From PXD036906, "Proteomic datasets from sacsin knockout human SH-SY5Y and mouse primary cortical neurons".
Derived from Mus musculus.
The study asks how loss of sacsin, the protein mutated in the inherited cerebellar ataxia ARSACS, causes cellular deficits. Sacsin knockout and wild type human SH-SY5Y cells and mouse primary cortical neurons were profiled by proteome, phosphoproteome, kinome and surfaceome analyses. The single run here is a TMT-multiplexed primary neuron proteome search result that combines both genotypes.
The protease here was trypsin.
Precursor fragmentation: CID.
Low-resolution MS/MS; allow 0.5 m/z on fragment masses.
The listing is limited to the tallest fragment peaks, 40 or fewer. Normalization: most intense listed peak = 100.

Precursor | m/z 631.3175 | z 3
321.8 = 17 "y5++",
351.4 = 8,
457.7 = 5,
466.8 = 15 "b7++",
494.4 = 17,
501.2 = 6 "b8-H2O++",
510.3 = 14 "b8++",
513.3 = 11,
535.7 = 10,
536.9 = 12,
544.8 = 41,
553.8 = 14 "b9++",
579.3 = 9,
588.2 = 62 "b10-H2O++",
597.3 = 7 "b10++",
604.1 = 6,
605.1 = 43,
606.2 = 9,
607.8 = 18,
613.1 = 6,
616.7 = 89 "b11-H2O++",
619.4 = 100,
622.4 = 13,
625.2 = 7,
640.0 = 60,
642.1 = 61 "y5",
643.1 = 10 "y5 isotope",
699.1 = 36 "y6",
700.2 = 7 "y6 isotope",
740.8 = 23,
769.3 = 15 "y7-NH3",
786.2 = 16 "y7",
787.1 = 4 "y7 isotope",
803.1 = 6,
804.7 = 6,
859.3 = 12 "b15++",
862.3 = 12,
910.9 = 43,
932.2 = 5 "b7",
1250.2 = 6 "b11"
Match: (tmt)-ASQSSLESSSGPPC(cam)IR [90%]
PTMs: a TMT 6/10/11-plex tag on the N-terminus and carbamidomethylation on C14; Elemental formula: C74[13C]4H131N22[15N]O29S; Calculated monoisotopic mass: 1890.9308 Da; Matched intensity: 46%; Backbone bonds with an ion: 6 of 15; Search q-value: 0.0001; Species: Mus musculus; Neutral mass: 1890.931 Da; Stretches of unproven order: A1-E7, P12-I15